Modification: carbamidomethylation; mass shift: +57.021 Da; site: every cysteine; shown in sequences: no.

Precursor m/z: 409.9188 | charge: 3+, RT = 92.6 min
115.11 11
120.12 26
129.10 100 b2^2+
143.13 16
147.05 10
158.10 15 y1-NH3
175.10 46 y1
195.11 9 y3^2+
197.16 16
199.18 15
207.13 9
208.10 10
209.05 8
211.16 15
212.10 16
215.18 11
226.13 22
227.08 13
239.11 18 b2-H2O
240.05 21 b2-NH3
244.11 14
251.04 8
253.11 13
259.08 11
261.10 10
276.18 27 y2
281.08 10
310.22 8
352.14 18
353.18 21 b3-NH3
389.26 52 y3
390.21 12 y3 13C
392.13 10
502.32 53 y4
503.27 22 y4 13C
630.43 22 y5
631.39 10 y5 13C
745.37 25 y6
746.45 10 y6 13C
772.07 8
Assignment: QQLIDKLLTR
ID confidence: 99%
Modifications: none
Intensity explained: 60%
From protein: ATP phosphoribosyltransferase (hisG, Q8X8T4)
Location: 207-216
Protein's organism: Escherichia coli
Precursor neutral mass: 1226.735 Da

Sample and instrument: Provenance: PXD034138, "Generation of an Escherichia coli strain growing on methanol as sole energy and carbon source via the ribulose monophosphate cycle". Sample from Escherichia coli. Recorded for this sample: material: cells. Digestion enzyme: trypsin. The measurements were made on Orbitrap Fusion Lumos. Low-resolution MS/MS; allow 0.5 m/z on fragment masses.